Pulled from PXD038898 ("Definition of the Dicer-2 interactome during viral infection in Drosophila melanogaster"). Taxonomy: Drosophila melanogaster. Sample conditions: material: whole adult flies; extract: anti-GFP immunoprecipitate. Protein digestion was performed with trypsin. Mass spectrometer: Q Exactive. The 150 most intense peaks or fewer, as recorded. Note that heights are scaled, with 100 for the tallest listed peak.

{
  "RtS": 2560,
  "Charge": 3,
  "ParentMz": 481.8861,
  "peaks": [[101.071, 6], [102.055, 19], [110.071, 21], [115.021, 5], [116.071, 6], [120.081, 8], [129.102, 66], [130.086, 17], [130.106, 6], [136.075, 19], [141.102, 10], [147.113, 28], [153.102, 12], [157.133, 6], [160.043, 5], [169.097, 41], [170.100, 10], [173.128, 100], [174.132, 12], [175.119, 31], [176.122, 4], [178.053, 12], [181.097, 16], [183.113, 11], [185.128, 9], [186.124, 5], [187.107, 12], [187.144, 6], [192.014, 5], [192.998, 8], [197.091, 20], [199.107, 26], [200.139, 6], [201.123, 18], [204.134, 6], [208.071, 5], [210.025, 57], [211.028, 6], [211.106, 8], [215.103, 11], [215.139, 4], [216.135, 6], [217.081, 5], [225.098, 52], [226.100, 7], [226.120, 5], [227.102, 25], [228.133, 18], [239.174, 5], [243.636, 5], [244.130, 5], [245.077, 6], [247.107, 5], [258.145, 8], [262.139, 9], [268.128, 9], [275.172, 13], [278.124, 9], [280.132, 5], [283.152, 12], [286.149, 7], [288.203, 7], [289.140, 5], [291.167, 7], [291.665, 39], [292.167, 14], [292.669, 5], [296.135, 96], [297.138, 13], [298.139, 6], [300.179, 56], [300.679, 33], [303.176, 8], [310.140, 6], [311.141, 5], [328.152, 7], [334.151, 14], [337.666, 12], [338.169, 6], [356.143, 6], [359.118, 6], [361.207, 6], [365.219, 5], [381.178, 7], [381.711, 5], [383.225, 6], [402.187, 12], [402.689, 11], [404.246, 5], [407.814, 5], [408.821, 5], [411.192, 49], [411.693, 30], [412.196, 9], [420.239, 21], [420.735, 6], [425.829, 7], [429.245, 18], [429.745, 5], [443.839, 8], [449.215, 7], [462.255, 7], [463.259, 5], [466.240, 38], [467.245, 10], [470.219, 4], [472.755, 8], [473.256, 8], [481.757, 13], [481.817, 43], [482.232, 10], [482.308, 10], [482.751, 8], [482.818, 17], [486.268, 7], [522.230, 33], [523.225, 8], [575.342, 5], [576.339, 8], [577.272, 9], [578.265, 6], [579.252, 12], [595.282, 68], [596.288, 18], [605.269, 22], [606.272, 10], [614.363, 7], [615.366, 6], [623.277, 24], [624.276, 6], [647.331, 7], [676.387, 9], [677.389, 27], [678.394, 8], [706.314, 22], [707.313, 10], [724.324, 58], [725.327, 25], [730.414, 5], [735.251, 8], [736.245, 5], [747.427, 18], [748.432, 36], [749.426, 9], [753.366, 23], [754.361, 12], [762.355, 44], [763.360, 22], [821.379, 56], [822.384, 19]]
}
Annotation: 175.119 (y1 +R); 303.176 (y2 +Q); 466.240 (y3 +Y); 595.282 (y4 +E); 724.324 (y5 +E); 821.379 (y6 +P); 411.192 (y6^2); 225.098 (b2 +SH); 296.135 (b3 +A); 522.230 (b5 +PE); 623.277 (b6 +T); 286.149 (y2-NH3); 449.215 (y3-NH3); 577.272 (y4-H2O); 289.140 (y4-H2O^2); 706.314 (y5-H2O); 402.187 (y6-H2O^2); 278.124 (b3-H2O); 605.269 (b6-H2O); 298.139 (internal APE); 310.140 (internal PET-H2O); 328.152 (internal PET); 356.143 (internal PEE); 101.071 (imm Q); 102.055 (imm E); 110.071 (imm H); 136.075 (imm Y); 176.122 (y1 M+1); 226.100 (b2 M+1); 297.138 (b3 M+1); 402.689 (y6-H2O^2 M+1); 411.693 (y6^2 M+1); 412.196 (y6^2 M+2); 467.245 (y3 M+1); 596.288 (y4 M+1); 606.272 (b6-H2O M+1); 624.276 (b6 M+1); 707.313 (y5-H2O M+1); 725.327 (y5 M+1); 822.384 (y6 M+1)
Possible identities:
  SHAPETPEEYQR, near certain
Chemical formula: C61H90N18O23
Calculated monoisotopic mass: 1442.6426 Da
Mass error: -4.3 ppm
Bonds covered: 9 of 11
Precursor neutral mass: 1442.636 Da
Stretches of unproven order: S1-H2, P4-E5